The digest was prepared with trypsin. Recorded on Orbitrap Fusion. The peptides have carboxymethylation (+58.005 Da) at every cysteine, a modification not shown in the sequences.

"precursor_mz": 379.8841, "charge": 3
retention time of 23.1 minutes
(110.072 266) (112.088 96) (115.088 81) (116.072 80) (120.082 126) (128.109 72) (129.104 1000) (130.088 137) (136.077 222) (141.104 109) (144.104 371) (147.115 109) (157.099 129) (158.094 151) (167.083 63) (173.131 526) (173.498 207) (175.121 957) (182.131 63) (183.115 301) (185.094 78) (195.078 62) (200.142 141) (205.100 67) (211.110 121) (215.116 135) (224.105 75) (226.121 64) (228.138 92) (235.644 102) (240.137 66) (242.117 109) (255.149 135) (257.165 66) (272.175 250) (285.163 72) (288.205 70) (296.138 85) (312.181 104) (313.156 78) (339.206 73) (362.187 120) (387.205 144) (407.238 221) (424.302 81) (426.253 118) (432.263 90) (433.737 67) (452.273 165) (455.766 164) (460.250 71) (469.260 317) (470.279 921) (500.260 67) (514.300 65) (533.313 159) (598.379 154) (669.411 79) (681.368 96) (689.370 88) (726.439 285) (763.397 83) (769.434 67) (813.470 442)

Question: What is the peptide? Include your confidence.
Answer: INPSGAKPTPR
Posterior probability: 99%
Other contenders: none found

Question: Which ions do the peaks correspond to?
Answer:
| m/z | ion |
|---|---|
| 175.121 | y1 |
| 470.279 | y4 |
| 813.470 | y8 |
| 726.439 | y7 |
| 272.175 | y2 |
| 407.238 | y8++ |
| 452.273 | y4-H2O |
| 455.766 | y9++ |
| 598.379 | y5 |
| 158.094 | y1-NH3 |
| 200.142 | a2 |
| 255.149 | y2-NH3 |
| 211.110 | b2-NH3 |
| 242.117 | int PSG |
| 235.644 | y4++ |
| 112.088 | imm. R-NH3 |
| 228.138 | b2 |
| 669.411 | y6 |
| 313.156 | int PSGA |
| 224.105 | int PSG-H2O |
| 257.165 | int GAK |

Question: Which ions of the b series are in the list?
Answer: b2.